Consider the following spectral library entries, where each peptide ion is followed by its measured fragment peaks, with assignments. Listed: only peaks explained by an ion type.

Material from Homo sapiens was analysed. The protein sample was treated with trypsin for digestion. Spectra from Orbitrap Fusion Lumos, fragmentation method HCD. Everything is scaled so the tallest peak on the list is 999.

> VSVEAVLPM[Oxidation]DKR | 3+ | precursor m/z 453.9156
175.119 215 y1
286.177 67 b3
415.219 73 b4
468.247 252 b5-H2O
486.257 273 b5
567.317 160 b6-H2O
585.327 107 b6
662.330 999 y5
775.416 292 y6
945.523 77 y8
Chance of being right: 99%